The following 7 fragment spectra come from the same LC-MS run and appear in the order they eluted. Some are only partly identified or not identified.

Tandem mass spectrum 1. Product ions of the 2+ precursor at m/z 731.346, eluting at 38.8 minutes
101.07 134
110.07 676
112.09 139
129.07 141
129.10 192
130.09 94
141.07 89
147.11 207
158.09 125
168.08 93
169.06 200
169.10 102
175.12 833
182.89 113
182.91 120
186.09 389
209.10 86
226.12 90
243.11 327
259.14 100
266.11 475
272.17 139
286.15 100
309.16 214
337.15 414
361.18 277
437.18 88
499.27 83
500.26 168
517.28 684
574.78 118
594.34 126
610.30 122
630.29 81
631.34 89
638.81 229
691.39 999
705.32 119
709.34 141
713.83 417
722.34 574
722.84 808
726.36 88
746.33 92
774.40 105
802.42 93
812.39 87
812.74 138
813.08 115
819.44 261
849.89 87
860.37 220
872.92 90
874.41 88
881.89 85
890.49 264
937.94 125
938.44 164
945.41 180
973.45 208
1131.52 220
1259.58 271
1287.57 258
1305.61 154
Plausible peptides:
  GQGAGTLNMDRGER (90%)
Formula: C56H96N22O22S | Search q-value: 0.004 | Protein match: Cysteine and glycine-rich protein 2 (CSRP2, Q16527) | Measured neutral mass: 1460.677 Da
Assigned peaks:
101.07 134 imm Q
110.07 676 n/a
112.09 139 imm R-NH3
129.07 141 internal-GA
129.10 192 n/a
130.09 94 n/a
141.07 89 n/a
147.11 207 n/a
158.09 125 a2
168.08 93 b2-H2O
169.06 200 b2-NH3
169.10 102 n/a
175.12 833 y1
182.89 113 n/a
182.91 120 n/a
186.09 389 b2
209.10 86 n/a
226.12 90 n/a
243.11 327 b3
259.14 100 n/a
266.11 475 n/a
272.17 139 n/a
286.15 100 y2-H2O
309.16 214 n/a
337.15 414 n/a
361.18 277 y3
437.18 88 n/a
499.27 83 y4-H2O
500.26 168 y4-NH3
517.28 684 y4
574.78 118 y10(2+)
594.34 126 n/a
610.30 122 y11(2+)
630.29 81 y12-NH3(2+)
631.34 89 n/a
638.81 229 y12(2+)
691.39 999 n/a
705.32 119 n/a
709.34 141 n/a
713.83 417 n/a
722.34 574 prec-H2O(2+)
722.84 808 prec-NH3(2+)
726.36 88 n/a
746.33 92 y6-NH3
774.40 105 n/a
802.42 93 n/a
812.39 87 n/a
812.74 138 n/a
813.08 115 n/a
819.44 261 n/a
849.89 87 n/a
860.37 220 y7-NH3
872.92 90 n/a
874.41 88 n/a
881.89 85 n/a
890.49 264 n/a
937.94 125 n/a
938.44 164 n/a
945.41 180 b10
973.45 208 y8-NH3
1131.52 220 y10-NH3
1259.58 271 y12-NH3
1287.57 258 b13
1305.61 154 n/a

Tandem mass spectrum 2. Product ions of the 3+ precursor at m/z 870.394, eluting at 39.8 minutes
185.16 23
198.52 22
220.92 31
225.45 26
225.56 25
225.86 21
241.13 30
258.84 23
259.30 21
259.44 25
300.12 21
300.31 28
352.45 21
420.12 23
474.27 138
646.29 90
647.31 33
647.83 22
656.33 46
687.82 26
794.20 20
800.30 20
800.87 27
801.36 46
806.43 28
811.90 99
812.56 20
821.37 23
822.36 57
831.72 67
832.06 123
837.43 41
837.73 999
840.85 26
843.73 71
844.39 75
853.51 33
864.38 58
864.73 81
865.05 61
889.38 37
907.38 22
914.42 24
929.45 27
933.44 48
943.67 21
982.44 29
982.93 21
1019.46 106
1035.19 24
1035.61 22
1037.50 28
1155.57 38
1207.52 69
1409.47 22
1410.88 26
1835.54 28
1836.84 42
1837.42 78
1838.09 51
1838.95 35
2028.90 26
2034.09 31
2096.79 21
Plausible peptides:
  TRSWDSSS(+79.97)PVDRPEPEAASPTTR (50%)
  TRSWDS(+79.97)SSPVDRPEPEAASPTTR (20%)
  TRSWDSS(+79.97)SPVDRPEPEAASPTTR (15%)
Protein match: Zinc finger C3HC-type protein 1 (ZC3HC1, Q86WB0) | Measured neutral mass: 2608.160 Da
Assigned peaks (best match):
185.16 23 n/a
198.52 22 n/a
220.92 31 n/a
225.45 26 n/a
225.56 25 n/a
225.86 21 n/a
241.13 30 b2-NH3
258.84 23 n/a
259.30 21 n/a
259.44 25 n/a
300.12 21 n/a
300.31 28 n/a
352.45 21 n/a
420.12 23 n/a
474.27 138 y4
646.29 90 b5
647.31 33 n/a
647.83 22 y12-NH3(2+)
656.33 46 y12(2+)
687.82 26 n/a
794.20 20 n/a
800.30 20 n/a
800.87 27 n/a
801.36 46 n/a
806.43 28 n/a
811.90 99 y15(2+)
812.56 20 n/a
821.37 23 n/a
822.36 57 n/a
831.72 67 n/a
832.06 123 n/a
837.43 41 n/a
837.73 999 prec-H3PO4(3+)
840.85 26 b14(2+)
843.73 71 n/a
844.39 75 n/a
853.51 33 n/a
864.38 58 prec-H2O(3+)
864.73 81 prec-NH3(3+)
865.05 61 n/a
889.38 37 b15(2+)
907.38 22 n/a
914.42 24 n/a
929.45 27 y9
933.44 48 y18-H3PO4(2+)
943.67 21 n/a
982.44 29 y18(2+)
982.93 21 n/a
1019.46 106 b19-H3PO4(2+)
1035.19 24 n/a
1035.61 22 n/a
1037.50 28 n/a
1155.57 38 y11
1207.52 69 n/a
1409.47 22 n/a
1410.88 26 n/a
1835.54 28 n/a
1836.84 42 n/a
1837.42 78 n/a
1838.09 51 n/a
1838.95 35 n/a
2028.90 26 n/a
2034.09 31 n/a
2096.79 21 n/a

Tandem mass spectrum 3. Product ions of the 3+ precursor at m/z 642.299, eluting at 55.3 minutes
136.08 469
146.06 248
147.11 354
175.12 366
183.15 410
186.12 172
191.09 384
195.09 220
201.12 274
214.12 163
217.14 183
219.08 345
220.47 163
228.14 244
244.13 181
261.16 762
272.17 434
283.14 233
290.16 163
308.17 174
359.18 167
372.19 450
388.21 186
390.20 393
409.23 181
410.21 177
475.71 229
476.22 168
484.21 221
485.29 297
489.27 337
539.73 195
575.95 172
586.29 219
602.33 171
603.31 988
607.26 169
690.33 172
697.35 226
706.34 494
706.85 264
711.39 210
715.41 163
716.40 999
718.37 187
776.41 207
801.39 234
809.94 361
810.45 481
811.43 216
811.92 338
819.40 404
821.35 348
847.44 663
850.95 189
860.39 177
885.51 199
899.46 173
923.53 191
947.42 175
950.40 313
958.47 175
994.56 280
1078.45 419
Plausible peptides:
  MSMKEVDEQMLNVQ(+0.98)NK (95%)
Formula: C78H133N21O29S3 | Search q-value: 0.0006 | Measured neutral mass: 1923.875 Da
Assigned peaks:
136.08 469 n/a
146.06 248 n/a
147.11 354 y1
175.12 366 n/a
183.15 410 n/a
186.12 172 n/a
191.09 384 a2
195.09 220 n/a
201.12 274 n/a
214.12 163 n/a
217.14 183 n/a
219.08 345 b2
220.47 163 n/a
228.14 244 n/a
244.13 181 y2-NH3
261.16 762 y2
272.17 434 n/a
283.14 233 n/a
290.16 163 n/a
308.17 174 n/a
359.18 167 internal-MLN
372.19 450 y3-H2O
388.21 186 n/a
390.20 393 y3
409.23 181 n/a
410.21 177 n/a
475.71 229 b8(2+)
476.22 168 internal-SMKE
484.21 221 n/a
485.29 297 n/a
489.27 337 y4
539.73 195 b9(2+)
575.95 172 n/a
586.29 219 y5-NH3
602.33 171 n/a
603.31 988 y5
607.26 169 b5
690.33 172 n/a
697.35 226 n/a
706.34 494 n/a
706.85 264 n/a
711.39 210 n/a
715.41 163 n/a
716.40 999 y6
718.37 187 n/a
776.41 207 n/a
801.39 234 n/a
809.94 361 n/a
810.45 481 n/a
811.43 216 n/a
811.92 338 n/a
819.40 404 n/a
821.35 348 b7
847.44 663 y7
850.95 189 n/a
860.39 177 n/a
885.51 199 n/a
899.46 173 n/a
923.53 191 n/a
947.42 175 n/a
950.40 313 b8
958.47 175 y8-NH3
994.56 280 n/a
1078.45 419 b9

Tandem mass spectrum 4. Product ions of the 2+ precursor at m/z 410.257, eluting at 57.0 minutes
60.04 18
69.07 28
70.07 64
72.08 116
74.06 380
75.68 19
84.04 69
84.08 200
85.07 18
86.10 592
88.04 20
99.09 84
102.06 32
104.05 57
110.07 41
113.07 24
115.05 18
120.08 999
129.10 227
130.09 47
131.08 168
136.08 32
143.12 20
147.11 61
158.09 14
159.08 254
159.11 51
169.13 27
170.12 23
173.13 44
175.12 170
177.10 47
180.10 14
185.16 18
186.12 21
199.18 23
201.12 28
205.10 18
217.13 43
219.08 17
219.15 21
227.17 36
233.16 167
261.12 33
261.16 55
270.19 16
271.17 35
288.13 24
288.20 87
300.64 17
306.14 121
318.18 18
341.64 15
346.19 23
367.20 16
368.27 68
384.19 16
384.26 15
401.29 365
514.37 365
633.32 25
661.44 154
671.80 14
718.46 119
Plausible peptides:
  TGFLILR (70%)
  TGLFILR (5%)
Measured neutral mass: 818.499 Da
Assigned peaks (best match):
60.04 18 n/a
69.07 28 n/a
70.07 64 n/a
72.08 116 n/a
74.06 380 a1
75.68 19 n/a
84.04 69 n/a
84.08 200 n/a
85.07 18 n/a
86.10 592 imm L/I
88.04 20 n/a
99.09 84 n/a
102.06 32 n/a
104.05 57 n/a
110.07 41 n/a
113.07 24 n/a
115.05 18 n/a
120.08 999 imm F
129.10 227 n/a
130.09 47 n/a
131.08 168 a2
136.08 32 n/a
143.12 20 n/a
147.11 61 n/a
158.09 14 y1-NH3
159.08 254 b2
159.11 51 n/a
169.13 27 n/a
170.12 23 n/a
173.13 44 n/a
175.12 170 y1
177.10 47 internal-GF-CO
180.10 14 n/a
185.16 18 n/a
186.12 21 n/a
199.18 23 internal-LI-CO
201.12 28 n/a
205.10 18 internal-GF
217.13 43 n/a
219.08 17 n/a
219.15 21 n/a
227.17 36 internal-LI
233.16 167 internal-FL-CO
261.12 33 n/a
261.16 55 internal-FL
270.19 16 n/a
271.17 35 y2-NH3
288.13 24 b3-H2O
288.20 87 y2
300.64 17 n/a
306.14 121 b3
318.18 18 internal-GFL
341.64 15 n/a
346.19 23 n/a
367.20 16 n/a
368.27 68 n/a
384.19 16 n/a
384.26 15 y3-NH3
401.29 365 y3
514.37 365 y4
633.32 25 n/a
661.44 154 y5
671.80 14 n/a
718.46 119 y6

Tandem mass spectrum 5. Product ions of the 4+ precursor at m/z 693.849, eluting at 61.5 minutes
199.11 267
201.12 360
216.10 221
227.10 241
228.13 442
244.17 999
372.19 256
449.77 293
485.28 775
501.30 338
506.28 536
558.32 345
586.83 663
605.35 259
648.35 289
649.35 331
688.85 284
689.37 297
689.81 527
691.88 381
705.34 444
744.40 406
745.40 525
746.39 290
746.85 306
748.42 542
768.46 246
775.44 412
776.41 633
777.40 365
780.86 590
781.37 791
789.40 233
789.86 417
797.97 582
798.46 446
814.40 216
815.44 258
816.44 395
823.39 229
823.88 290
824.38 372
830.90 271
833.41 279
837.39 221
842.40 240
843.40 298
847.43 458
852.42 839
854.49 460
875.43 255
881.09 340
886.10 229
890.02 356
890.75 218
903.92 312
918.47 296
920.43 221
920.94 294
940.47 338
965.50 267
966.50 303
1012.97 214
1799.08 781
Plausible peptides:
  LREMEHYFSQGLSVQLFNDGSKGK with an M+2 precursor (75%)
Measured neutral mass: 2771.367 Da (M+2 peak)
Assigned peaks:
199.11 267 n/a
201.12 360 n/a
216.10 221 n/a
227.10 241 n/a
228.13 442 n/a
244.17 999 n/a
372.19 256 n/a
449.77 293 n/a
485.28 775 n/a
501.30 338 n/a
506.28 536 n/a
558.32 345 n/a
586.83 663 n/a
605.35 259 n/a
648.35 289 n/a
649.35 331 n/a
688.85 284 prec-H2O(4+)
689.37 297 n/a
689.81 527 b11(2+)
691.88 381 n/a
705.34 444 y7
744.40 406 n/a
745.40 525 n/a
746.39 290 n/a
746.85 306 n/a
748.42 542 n/a
768.46 246 n/a
775.44 412 n/a
776.41 633 n/a
777.40 365 n/a
780.86 590 b13-H2O(2+)
781.37 791 b13-NH3(2+)
789.40 233 n/a
789.86 417 b13(2+)
797.97 582 n/a
798.46 446 n/a
814.40 216 n/a
815.44 258 n/a
816.44 395 n/a
823.39 229 n/a
823.88 290 n/a
824.38 372 n/a
830.90 271 b14-NH3(2+)
833.41 279 n/a
837.39 221 n/a
842.40 240 n/a
843.40 298 n/a
847.43 458 n/a
852.42 839 y8
854.49 460 n/a
875.43 255 b23(3+)
881.09 340 n/a
886.10 229 n/a
890.02 356 n/a
890.75 218 n/a
903.92 312 n/a
918.47 296 n/a
920.43 221 n/a
920.94 294 n/a
940.47 338 n/a
965.50 267 y9
966.50 303 y9 iso1
1012.97 214 n/a
1799.08 781 n/a

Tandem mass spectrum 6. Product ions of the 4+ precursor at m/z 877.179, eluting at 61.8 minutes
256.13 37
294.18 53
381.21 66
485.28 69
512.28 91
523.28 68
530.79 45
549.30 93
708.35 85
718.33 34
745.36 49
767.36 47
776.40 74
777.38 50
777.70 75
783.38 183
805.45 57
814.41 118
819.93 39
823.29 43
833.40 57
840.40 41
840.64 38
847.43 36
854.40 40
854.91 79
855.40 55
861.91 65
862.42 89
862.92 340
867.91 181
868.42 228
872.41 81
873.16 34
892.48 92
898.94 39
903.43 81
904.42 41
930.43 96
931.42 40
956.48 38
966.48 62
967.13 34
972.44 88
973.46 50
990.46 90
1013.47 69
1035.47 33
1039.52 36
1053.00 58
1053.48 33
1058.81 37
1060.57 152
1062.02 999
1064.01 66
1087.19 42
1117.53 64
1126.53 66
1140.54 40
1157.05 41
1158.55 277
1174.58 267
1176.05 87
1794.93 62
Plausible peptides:
  AKTQT(+79.97)PPVSPAPQPTEERLPSSPVYEDAASFK (75%)
  AKT(+79.97)QTPPVSPAPQPTEERLPSSPVYEDAASFK (10%)
Protein match: Src substrate cortactin (CTTN, Q14247) | Measured neutral mass: 3504.687 Da
Assigned peaks (best match):
256.13 37 internal-SPA
294.18 53 y2
381.21 66 y3
485.28 69 n/a
512.28 91 b5-H3PO4
523.28 68 y5
530.79 45 b11-H3PO4(2+)
549.30 93 internal-PPVSPA
708.35 85 y19(3+)
718.33 34 n/a
745.36 49 n/a
767.36 47 y7
776.40 74 n/a
777.38 50 n/a
777.70 75 n/a
783.38 183 y21(3+)
805.45 57 b8-H3PO4
814.41 118 n/a
819.93 39 n/a
823.29 43 n/a
833.40 57 n/a
840.40 41 n/a
840.64 38 n/a
847.43 36 n/a
854.40 40 n/a
854.91 79 n/a
855.40 55 n/a
861.91 65 n/a
862.42 89 n/a
862.92 340 n/a
867.91 181 n/a
868.42 228 y24(3+)
872.41 81 n/a
873.16 34 n/a
892.48 92 b9-H3PO4
898.94 39 n/a
903.43 81 b8
904.42 41 n/a
930.43 96 y8
931.42 40 n/a
956.48 38 n/a
966.48 62 n/a
967.13 34 n/a
972.44 88 b9-H2O
973.46 50 n/a
990.46 90 b9
1013.47 69 y18(2+)
1035.47 33 n/a
1039.52 36 n/a
1053.00 58 y19-H2O(2+)
1053.48 33 n/a
1058.81 37 n/a
1060.57 152 b11-H3PO4
1062.02 999 y19(2+)
1064.01 66 n/a
1087.19 42 n/a
1117.53 64 y20-NH3(2+)
1126.53 66 y10
1140.54 40 b11-H2O
1157.05 41 n/a
1158.55 277 b11
1174.58 267 y21(2+)
1176.05 87 n/a
1794.93 62 n/a

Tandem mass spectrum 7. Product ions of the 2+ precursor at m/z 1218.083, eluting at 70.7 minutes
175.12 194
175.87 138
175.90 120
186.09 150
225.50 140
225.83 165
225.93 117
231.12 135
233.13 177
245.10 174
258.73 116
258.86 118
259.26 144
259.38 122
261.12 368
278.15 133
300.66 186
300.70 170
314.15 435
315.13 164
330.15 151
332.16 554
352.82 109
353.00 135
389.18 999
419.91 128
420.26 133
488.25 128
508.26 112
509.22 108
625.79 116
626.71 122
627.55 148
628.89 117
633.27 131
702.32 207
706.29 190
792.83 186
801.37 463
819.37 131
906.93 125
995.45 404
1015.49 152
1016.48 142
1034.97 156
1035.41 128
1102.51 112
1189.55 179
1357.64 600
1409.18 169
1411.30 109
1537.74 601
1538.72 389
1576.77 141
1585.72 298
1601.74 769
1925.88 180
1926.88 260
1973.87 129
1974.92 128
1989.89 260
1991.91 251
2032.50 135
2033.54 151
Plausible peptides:
  VMTIPYQPM(+15.99)PASSPVICAGGQDR with an M+1 precursor (99%)
Formula: C104H168N28O33S3 | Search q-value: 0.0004 | Protein match: Poly(rC)-binding protein 1 (PCBP1, Q15365) | Measured neutral mass: 2434.151 Da (M+1 peak)
Assigned peaks:
175.12 194 y1
175.87 138 n/a
175.90 120 n/a
186.09 150 internal-AGG
225.50 140 n/a
225.83 165 n/a
225.93 117 n/a
231.12 135 b2
233.13 177 n/a
245.10 174 n/a
258.73 116 n/a
258.86 118 n/a
259.26 144 n/a
259.38 122 n/a
261.12 368 n/a
278.15 133 n/a
300.66 186 n/a
300.70 170 n/a
314.15 435 b3-H2O
315.13 164 n/a
330.15 151 n/a
332.16 554 b3
352.82 109 n/a
353.00 135 n/a
389.18 999 internal-PYQ
419.91 128 n/a
420.26 133 n/a
488.25 128 n/a
508.26 112 n/a
509.22 108 n/a
625.79 116 n/a
626.71 122 n/a
627.55 148 n/a
628.89 117 n/a
633.27 131 n/a
702.32 207 n/a
706.29 190 y7
792.83 186 n/a
801.37 463 y16(2+)
819.37 131 y8
906.93 125 n/a
995.45 404 y19(2+)
1015.49 152 y10
1016.48 142 n/a
1034.97 156 n/a
1035.41 128 n/a
1102.51 112 y11
1189.55 179 y12
1357.64 600 y14
1409.18 169 n/a
1411.30 109 n/a
1537.74 601 y16-CH4SO
1538.72 389 n/a
1576.77 141 n/a
1585.72 298 n/a
1601.74 769 y16
1925.88 180 n/a
1926.88 260 n/a
1973.87 129 n/a
1974.92 128 n/a
1989.89 260 y19
1991.91 251 n/a
2032.50 135 n/a
2033.54 151 n/a

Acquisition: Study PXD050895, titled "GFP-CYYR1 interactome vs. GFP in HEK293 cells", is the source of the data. Taxonomy: Homo sapiens. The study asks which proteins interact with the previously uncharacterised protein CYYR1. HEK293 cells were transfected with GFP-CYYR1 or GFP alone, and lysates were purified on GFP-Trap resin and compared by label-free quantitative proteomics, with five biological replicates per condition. Experimental condition: strain: HEK293; material: cell lysate; extract: GFP-Trap affinity pull-down. The proteins were cleaved with trypsin. Fragmentation was carried out by HCD, with Q Exactive HF-X as the instrument.